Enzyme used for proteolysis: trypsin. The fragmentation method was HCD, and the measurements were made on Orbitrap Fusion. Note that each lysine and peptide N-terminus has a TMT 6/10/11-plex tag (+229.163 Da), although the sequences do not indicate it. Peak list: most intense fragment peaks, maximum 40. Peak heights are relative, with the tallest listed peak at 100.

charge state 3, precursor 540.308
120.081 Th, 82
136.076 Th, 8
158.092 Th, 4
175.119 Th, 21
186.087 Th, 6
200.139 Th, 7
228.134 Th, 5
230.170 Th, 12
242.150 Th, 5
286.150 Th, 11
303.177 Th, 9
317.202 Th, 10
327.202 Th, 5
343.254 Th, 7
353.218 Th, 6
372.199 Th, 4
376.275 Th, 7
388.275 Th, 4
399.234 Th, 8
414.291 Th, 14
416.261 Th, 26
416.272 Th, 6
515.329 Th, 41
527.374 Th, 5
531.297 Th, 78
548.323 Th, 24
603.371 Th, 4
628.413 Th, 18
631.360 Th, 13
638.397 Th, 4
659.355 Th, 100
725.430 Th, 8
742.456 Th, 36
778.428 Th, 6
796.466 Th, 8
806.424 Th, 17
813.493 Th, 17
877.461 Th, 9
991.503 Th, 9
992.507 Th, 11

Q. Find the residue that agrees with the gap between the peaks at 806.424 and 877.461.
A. Observed 71.037, residue mass 71.037, matched to alanine (A).

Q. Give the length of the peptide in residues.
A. Residue count: 12.

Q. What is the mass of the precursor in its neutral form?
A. 1617.902 Da, calculated as (m/z − 1.00728) × 3.

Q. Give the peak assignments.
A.
m/z 175.119: y1
m/z 303.177: y2
m/z 416.261: y3
m/z 515.329: y4
m/z 628.413: y5
m/z 742.456: y6
m/z 813.493: y7
m/z 317.202: b1
m/z 416.272: b2
m/z 531.297: b3
m/z 659.355: b4
m/z 806.424: b5
m/z 877.461: b6
m/z 991.503: b7
m/z 158.092: y1-NH3
m/z 286.150: y2-NH3
m/z 399.234: y3-NH3
m/z 725.430: y6-NH3
m/z 796.466: y7-NH3
m/z 388.275: a2
m/z 631.360: a4
m/z 778.428: a5
m/z 186.087: int(AN)
m/z 200.139: int(NL-CO)
m/z 228.134: int(NL)
m/z 242.150: int(LQ)
m/z 327.202: int(NLV)
m/z 120.081: immonium F
m/z 230.170: intact tag

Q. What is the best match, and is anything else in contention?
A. SVDQFANLVLQR, probability 0.99

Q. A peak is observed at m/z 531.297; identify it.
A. The peak at m/z 531.297 is the ion b3, which here means the first 3 residues (SVD), charge 1+.

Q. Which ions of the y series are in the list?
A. y1, y2, y3, y4, y5, y6 and y7.

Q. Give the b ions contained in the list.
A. b1, b2, b3, b4, b5, b6 and b7.

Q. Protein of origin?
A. U6 snRNA-associated Sm-like protein LSm1 (CG4279, Q4V6R8), residues 37 to 48 (other genes whose proteins hold it: 1).